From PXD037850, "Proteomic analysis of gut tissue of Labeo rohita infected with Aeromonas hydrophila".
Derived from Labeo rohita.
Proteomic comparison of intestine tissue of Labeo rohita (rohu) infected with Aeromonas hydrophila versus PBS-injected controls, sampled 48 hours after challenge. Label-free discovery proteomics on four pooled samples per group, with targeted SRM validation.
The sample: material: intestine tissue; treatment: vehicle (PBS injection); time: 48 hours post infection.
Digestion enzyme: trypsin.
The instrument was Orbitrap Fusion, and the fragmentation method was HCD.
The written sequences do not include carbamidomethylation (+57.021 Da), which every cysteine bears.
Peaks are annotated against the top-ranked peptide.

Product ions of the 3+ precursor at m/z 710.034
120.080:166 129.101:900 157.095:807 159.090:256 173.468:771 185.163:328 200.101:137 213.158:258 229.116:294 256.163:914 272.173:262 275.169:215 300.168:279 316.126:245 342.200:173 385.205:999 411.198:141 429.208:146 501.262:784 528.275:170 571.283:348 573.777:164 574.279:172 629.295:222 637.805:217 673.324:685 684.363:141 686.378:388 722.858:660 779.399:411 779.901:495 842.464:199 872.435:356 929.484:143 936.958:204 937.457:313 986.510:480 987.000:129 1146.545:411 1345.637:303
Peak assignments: 129.101 -> a(1)+, 157.095 -> b(1)+, 159.090 -> immonium W, 185.163 -> int(IV-CO), 200.101 -> int(AQ), 213.158 -> int(IV), 229.116 -> int(VE), 256.163 -> b(2)+, 272.173 -> int(WI-CO), 275.169 -> y(3)+, 300.168 -> int(WI), 316.126 -> int(EW), 385.205 -> b(3)+, 411.198 -> int(EWI-H2O), 429.208 -> int(EWI), 501.262 -> y(5)+, 528.275 -> int(VEWI), 571.283 -> b(4)+, 573.777 -> y(12)++, 574.279 -> y(12)++ isotope, 629.295 -> y(13)-NH3++, 637.805 -> y(13)++, 673.324 -> y(14)++, 684.363 -> b(5)+, 686.378 -> y(7)+, 722.858 -> y(15)++, 779.399 -> y(16)++, 779.901 -> y(16)++ isotope, 842.464 -> y(9)+, 872.435 -> y(17)++, 936.958 -> y(18)++, 937.457 -> y(18)++ isotope, 986.510 -> y(11)+, 1146.545 -> y(12)+, 1345.637 -> y(14)+
Possible identities:
1) [Carbamyl]-LVEWIVAQCGSGVGKPEAGK (moderate)
Measured neutral mass: 2127.080 Da